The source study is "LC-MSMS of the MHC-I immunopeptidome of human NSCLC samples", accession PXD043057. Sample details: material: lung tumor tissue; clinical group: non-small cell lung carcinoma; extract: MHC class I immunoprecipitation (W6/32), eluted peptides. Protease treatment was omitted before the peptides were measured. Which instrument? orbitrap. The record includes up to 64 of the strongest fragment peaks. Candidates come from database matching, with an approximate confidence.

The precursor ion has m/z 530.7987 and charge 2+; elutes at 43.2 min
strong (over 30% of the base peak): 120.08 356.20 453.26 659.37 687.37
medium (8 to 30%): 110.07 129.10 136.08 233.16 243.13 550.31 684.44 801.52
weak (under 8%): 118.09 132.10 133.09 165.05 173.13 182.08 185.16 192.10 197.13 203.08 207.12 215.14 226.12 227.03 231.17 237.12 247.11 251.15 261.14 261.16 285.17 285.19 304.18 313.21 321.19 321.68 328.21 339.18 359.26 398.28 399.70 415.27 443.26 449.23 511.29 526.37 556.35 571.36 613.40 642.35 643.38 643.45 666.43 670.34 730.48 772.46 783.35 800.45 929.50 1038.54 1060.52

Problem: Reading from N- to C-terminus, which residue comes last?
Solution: L/I, leucine or isoleucine.

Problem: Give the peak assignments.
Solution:
| m/z | ion |
|---|---|
| 110.07 | H immonium |
| 132.10 | y1 |
| 243.13 | y2-H2O |
| 251.15 | internal HI |
| 261.14 | y2 |
| 285.17 | b2 |
| 328.21 | a3 |
| 339.18 | b3-NH3 |
| 356.20 | b3 |
| 453.26 | b4 |
| 511.29 | y4 |
| 550.31 | b5 |
| 659.37 | a6 |
| 670.34 | b6-NH3 |
| 687.37 | b6 |
| 772.46 | a7 |
| 800.45 | b7 |
| 929.50 | b8 |

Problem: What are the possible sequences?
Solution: RQAPPHIEL
Chance of being right: 0.99
Probably co-isolated: FIASKGVKLV (2+, m/z 531.34): y1 118.09, y2 231.17, b2 261.16, y3 359.26, y6 643.45, y7 730.48, y8 801.52